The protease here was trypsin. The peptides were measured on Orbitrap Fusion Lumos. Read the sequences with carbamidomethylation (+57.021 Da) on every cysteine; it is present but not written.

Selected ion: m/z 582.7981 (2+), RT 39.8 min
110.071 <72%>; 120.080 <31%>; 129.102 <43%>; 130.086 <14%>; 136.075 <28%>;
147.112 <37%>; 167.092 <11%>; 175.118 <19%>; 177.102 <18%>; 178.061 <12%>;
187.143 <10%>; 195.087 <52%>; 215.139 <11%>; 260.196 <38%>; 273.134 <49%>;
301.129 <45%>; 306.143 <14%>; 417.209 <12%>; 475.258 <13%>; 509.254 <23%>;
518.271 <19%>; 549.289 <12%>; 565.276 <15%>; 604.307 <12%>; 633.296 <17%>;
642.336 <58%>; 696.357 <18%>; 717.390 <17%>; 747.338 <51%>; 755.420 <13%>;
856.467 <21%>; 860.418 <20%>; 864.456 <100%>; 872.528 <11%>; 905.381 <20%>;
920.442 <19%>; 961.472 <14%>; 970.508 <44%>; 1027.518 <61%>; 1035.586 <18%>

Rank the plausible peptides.
GHNTLPSPWR - 99%

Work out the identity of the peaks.
110.071 is imm(H), 642.336 is y5, 195.087 is b2, 970.508 is y8, 856.467 is y7, 175.118 is y1, 755.420 is y6, 167.092 is a2
Another precursor seems to contribute: HYFIEVNSR, charge 2, m/z 582.79; its peaks: 301.129 is b2, 475.258 is y4, 604.307 is y5, 717.390 is y6, 864.456 is y7, 1027.518 is y8